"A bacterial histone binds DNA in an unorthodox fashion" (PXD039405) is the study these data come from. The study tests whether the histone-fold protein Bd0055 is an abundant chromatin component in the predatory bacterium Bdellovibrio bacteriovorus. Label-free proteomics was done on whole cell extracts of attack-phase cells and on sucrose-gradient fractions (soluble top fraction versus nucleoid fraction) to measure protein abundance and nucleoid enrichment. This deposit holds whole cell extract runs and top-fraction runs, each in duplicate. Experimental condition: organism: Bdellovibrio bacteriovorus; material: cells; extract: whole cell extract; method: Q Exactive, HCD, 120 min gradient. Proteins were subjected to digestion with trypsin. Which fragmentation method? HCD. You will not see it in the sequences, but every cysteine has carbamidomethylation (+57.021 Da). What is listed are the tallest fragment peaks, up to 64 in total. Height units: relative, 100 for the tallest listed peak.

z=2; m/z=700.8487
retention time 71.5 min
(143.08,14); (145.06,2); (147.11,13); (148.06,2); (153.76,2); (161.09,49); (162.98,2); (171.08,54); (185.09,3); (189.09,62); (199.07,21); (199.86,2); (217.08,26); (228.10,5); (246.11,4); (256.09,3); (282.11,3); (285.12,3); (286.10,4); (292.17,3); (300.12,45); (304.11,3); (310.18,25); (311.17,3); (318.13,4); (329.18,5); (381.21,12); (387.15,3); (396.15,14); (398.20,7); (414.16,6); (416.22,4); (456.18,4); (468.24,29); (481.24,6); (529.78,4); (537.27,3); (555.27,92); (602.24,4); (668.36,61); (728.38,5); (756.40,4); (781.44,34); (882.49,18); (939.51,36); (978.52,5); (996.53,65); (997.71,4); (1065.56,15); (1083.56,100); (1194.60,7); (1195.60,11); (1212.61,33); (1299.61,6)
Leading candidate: TSESGGTLISSAYK, probability 99%
Monoisotopic mass: 1399.6831 Da | Precursor mass error: -0.2 ppm | Share of listed intensity explained: 88% | Neutral mass: 1399.683 Da | Residues the ladder does not order: T1-S2
Matched peaks: 1083.56 [y11] | 555.27 [y5] | 996.53 [y10] | 189.09 [b2] | 668.36 [y6] | 171.08 [b2-H2O] | 161.09 [a2] | 300.12 [b3-H2O] | 939.51 [y9] | 781.44 [y7] | 1212.61 [y12] | 468.24 [y4] | 217.08 [int. SE] | 310.18 [y2] | 199.07 [int. SE-H2O] | 882.49 [y8] | 1065.56 [y11-H2O] | 147.11 [y1] | 381.21 [y3] | 1194.60 [y12-H2O] | 329.18 [int. GGTL] | 228.10 [int. SSA-H2O] | 978.52 [y10-H2O] | 602.24 [b7-H2O] | 318.13 [b3] | 286.10 [int. SES-H2O] | 246.11 [int. SSA] | 292.17 [y2-H2O] | 387.15 [b4-H2O] | 304.11 [int. SES] | 145.06 [int. SG]